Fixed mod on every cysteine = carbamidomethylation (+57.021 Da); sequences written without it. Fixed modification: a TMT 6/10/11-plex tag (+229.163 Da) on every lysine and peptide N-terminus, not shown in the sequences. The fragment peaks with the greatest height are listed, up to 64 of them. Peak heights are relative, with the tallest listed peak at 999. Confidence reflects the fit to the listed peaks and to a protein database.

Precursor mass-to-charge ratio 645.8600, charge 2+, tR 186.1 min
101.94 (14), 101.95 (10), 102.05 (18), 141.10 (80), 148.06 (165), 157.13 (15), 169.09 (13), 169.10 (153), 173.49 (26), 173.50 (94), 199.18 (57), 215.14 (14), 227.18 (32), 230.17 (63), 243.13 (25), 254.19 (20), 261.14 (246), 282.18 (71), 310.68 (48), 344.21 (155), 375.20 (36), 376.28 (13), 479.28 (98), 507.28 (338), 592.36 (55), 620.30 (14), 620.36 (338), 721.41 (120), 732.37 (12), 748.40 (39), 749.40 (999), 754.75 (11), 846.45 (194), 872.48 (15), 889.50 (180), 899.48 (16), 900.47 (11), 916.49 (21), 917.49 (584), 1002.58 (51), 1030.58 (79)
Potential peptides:
  NYLEPAILE (prob. 0.99)
Elemental formula: C57[13C]4H96N11[15N]O18; Monoisotopic mass: 1289.7070 Da; Error: -1.2 ppm; Intensity explained: 91%; Backbone bonds with an ion: 8 of 8; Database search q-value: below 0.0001; Neutral mass: 1289.705 Da; Residues the ladder does not order: none
Labelled peaks:
y1 148.06
y2 261.14
b1 344.21
b2 507.28
b3 620.36
b4 749.40
b5 846.45
b6 917.49
b7 1030.58
y2-H2O 243.13
b4-NH3 732.37
b6-H2O 899.48
b6-NH3 900.47
a2 479.28
a3 592.36
a4 721.41
a6 889.50
a7 1002.58
internal-PA-CO 141.10
internal-PA 169.10
internal-IL-CO 199.18
internal-IL 227.18
internal-PAI 282.18
imm E 102.05
tag ion 230.17

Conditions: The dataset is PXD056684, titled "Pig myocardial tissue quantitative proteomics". Species: Sus scrofa domesticus. Sample details: strain: Large White; material: myocardial tissue. Digested with trypsin. The instrument was Orbitrap Fusion, and the fragmentation method was HCD.